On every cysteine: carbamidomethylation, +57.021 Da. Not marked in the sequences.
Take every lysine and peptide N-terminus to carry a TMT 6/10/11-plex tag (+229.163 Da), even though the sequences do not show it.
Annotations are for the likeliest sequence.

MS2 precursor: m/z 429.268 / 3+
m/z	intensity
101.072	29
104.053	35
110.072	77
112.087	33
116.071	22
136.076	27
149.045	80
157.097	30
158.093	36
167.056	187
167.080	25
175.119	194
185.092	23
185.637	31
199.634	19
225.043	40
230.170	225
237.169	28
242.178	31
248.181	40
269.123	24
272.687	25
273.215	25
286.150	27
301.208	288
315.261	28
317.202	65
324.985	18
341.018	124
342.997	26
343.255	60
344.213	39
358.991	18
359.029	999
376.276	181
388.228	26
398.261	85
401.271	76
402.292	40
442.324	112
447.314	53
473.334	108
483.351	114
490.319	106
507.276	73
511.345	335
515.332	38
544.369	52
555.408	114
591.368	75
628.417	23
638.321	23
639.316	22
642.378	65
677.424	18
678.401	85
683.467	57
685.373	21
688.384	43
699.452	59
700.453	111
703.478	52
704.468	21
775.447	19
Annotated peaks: y1 +K (376.276), y2 +N (490.319), y3 +T (591.368), y4 +S (678.401), y5 +P (775.447), y5 2+ (388.228), b1 +A (301.208), b2 +P (398.261), b3 +I (511.345), b5-H2O (677.424), a1 (273.215), a3 (483.351), whole tag (230.170)
ID: APIPSTNK, 0.99
Mods: only the fixed ones | Chemical formula: C52[13C]8H102N12[15N]2O16 | Bond coverage: 7 of 7 | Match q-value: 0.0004 | From protein: Mannosidase beta like (Manbal, A0A8I5ZL12) | Location: 111-118 | Species: Rattus norvegicus | Observed mass: 1284.782 Da | Order taken from the database: none

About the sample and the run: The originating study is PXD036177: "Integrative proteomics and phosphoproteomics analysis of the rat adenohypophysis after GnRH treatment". Material from Rattus norvegicus was analysed. Recorded for this sample: material: adenohypophysis; multiplexed conditions: negative control and GnRH (gonadorelin) treated. Enzyme used for proteolysis: trypsin. Mass spectrometer Q Exactive HF, fragmentation HCD.